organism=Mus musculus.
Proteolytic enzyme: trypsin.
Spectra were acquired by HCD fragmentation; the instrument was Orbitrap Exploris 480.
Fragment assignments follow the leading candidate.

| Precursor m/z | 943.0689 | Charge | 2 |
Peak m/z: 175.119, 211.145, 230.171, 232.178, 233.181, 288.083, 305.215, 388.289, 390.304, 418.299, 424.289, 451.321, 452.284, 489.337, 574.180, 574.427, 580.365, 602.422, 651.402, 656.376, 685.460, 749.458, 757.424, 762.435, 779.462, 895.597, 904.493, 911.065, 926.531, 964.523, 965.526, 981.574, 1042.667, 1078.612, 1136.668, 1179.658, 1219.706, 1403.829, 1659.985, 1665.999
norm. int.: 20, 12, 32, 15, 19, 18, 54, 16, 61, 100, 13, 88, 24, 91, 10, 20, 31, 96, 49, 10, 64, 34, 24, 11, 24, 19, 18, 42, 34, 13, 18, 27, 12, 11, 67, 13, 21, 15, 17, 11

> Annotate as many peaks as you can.
y1+ at 451.321; y2+ at 580.365; y3+ at 651.402; y4+ at 779.462; y5+ at 926.531; y7+ at 1136.668; b1+ at 418.299; b2+ at 489.337; b3+ at 602.422; b4+ at 749.458; y4-NH3+ at 762.435; y8-CH4SO+ at 1219.706; y10-CH4SO+ at 1403.829; b4-CH4SO+ at 685.460; b6-CH4SO+ at 895.597; b7-CH4SO+ at 1042.667; a1+ at 390.304; a3+ at 574.427; prec-CH4SO++ at 911.065; int. PL at 211.145; tag ion at 305.215

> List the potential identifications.
[TMTpro]-IALM[Oxidation]PLFQAEK[TMTpro]
Confidence in the match: 0.90

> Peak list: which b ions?
b1, b2, b3 and b4.